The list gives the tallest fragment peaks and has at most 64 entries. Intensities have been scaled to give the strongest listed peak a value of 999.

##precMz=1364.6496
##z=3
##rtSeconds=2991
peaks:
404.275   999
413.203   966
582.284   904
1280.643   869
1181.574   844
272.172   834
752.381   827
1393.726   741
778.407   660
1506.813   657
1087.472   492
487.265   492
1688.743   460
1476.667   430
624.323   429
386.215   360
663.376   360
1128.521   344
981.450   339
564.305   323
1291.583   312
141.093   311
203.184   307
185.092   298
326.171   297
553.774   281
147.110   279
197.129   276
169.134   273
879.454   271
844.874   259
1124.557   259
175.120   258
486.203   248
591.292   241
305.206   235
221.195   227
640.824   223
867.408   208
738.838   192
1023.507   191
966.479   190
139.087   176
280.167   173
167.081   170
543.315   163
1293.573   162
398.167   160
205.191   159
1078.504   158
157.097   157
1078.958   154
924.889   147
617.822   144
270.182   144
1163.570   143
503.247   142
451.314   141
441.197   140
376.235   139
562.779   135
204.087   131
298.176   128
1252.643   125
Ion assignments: 157.097: int. GV | 167.081: int. PS-H2O | 169.134: int. PV-CO | 175.120: y1 | 185.092: int. PS | 197.129: int. PV | 270.182: int. GVL | 272.172: y2 | 280.167: int. LPS-H2O | 298.176: int. LPS | 326.171: int. IDP | 386.215: y3 | 398.167: int. PDGQ | 413.203: int. PSID | 441.197: int. DPVE | 486.203: int. PVEC[Carbamidomethyl] | 487.265: y4 | 564.305: b2 | 624.323: y5 | 663.376: b3 | 738.838: y12++ | 752.381: y6 | 778.407: b4 | 844.874: y14++ | 867.408: y7 | 879.454: b5 | 924.889: y15++ | 966.479: b6 | 981.450: y8 | 1023.507: b7 | 1078.958: y18-NH3++ | 1087.472: y18++ | 1124.557: b8 | 1128.521: y9 | 1163.570: b9-H2O | 1181.574: b9 | 1280.643: b10 | 1291.583: y10 | 1293.573: y22++ | 1393.726: b11 | 1476.667: y12 | 1506.813: b12 | 1688.743: y14
Shortlist:
- [iTRAQ8plex]-VC[Carbamidomethyl]VDTSGTGVLLPSIDPVEC[Carbamidomethyl]PDGQYFNDQHTNPR (almost certain, 99%)
Precursor mass error: -0.9 ppm
Matched intensity: 74%
Bond coverage: 25 of 33
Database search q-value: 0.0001
Taxon: Penaeus vannamei
Peptide ends: one end was not made by the enzyme

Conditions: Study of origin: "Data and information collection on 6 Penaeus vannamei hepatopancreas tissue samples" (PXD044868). The sample was obtained from Penaeus vannamei. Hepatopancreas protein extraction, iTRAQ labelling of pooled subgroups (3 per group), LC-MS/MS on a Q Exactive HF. The proteins were cleaved with trypsin. Which instrument? Q Exactive HF.